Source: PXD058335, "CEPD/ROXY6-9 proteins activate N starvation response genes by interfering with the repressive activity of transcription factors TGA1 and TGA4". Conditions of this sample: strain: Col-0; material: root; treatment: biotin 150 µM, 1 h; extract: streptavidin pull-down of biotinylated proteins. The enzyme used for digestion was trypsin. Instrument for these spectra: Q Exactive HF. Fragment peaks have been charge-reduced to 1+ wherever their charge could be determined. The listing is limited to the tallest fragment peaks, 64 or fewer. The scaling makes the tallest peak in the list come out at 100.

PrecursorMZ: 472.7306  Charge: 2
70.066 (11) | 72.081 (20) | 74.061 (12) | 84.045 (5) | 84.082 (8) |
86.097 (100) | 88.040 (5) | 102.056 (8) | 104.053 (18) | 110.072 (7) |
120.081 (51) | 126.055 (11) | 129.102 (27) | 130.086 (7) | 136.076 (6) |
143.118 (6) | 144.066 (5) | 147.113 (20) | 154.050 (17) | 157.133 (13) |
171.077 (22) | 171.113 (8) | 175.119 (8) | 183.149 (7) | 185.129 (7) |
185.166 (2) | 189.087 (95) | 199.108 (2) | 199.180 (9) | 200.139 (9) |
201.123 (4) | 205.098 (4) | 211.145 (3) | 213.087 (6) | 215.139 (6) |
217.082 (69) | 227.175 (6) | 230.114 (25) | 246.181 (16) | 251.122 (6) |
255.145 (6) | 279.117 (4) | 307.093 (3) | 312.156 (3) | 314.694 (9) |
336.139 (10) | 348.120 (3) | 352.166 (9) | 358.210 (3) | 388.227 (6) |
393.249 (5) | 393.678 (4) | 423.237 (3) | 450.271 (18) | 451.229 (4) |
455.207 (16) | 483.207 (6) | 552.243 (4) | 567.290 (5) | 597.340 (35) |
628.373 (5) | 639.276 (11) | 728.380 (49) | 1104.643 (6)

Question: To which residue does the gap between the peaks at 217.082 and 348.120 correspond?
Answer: The residue mass of methionine (M) is 131.040, which matches the gap of 131.038.

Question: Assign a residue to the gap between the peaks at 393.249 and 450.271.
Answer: gap=57.022; residue=glycine (G); residue mass=57.021

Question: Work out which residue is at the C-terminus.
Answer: Lysine, K.

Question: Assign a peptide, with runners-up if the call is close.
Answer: SEMFGFVK (prob. 0.99)

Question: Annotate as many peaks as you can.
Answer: {"72.081": "immonium V", "84.045": "immonium E-H2O", "84.082": "immonium K-NH3", "102.056": "immonium E", "104.053": "immonium M", "120.081": "immonium F", "129.102": "y1-H2O", "130.086": "y1-NH3", "147.113": "y1", "189.087": "a2", "205.098": "int. FG", "217.082": "b2", "246.181": "y2", "251.122": "int. MF-CO", "279.117": "int. MF", "336.139": "int. MFG", "348.120": "b3", "352.166": "int. FGF", "393.249": "y3", "450.271": "y4", "483.207": "int. MFGF", "597.340": "y5", "728.380": "y6"}

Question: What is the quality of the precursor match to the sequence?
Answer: Expected m/z 472.7309; deviation -0.7 ppm.